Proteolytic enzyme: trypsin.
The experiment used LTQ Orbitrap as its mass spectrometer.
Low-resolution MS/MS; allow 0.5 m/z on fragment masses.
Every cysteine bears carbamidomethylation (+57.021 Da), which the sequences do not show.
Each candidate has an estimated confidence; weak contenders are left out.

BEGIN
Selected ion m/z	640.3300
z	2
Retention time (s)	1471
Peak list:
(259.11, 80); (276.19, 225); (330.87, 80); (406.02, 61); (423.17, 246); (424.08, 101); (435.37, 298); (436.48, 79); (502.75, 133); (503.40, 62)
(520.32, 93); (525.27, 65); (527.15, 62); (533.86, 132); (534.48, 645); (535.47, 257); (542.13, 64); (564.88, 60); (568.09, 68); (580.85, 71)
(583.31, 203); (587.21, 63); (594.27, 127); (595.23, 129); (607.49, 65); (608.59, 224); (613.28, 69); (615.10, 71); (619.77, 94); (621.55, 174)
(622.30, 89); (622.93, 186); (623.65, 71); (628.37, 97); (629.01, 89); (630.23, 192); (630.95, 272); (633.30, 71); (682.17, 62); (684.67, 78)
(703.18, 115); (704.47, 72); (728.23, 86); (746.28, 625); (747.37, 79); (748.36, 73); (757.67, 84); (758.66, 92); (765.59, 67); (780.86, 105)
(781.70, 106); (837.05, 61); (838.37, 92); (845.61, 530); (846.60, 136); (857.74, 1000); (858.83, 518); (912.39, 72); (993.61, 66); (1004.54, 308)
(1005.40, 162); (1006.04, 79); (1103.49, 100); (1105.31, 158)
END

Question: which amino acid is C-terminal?
It is arginine (R).

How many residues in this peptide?
Its length is 10 residues.

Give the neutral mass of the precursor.
1278.645 Da, from (m/z − 1.00728) × 2.

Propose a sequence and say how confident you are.
DCM(+15.99)PLIVFIR
Certainty: secure

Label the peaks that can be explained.
y3 435.37; y4 534.48; y7 857.74; y8 1004.54; b2 276.19; b3 423.17; b4 520.32; b5 633.30; b6 746.28; b7 845.61; y3 isotope 436.48; y4 isotope 535.47; b6 isotope 747.37; b7 isotope 846.60; y7 isotope 858.83; y8 isotope 1005.40

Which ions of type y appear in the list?
y3, y4, y7 and y8.

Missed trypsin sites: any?
No, none.

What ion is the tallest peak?
For m/z 857.74, the assignment is y7: the last 7 residues (PLIVFIR), charge 1+.

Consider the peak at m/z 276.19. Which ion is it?
The peak at m/z 276.19 is the ion b2, which here means the first 2 residues (DC), charge 1+.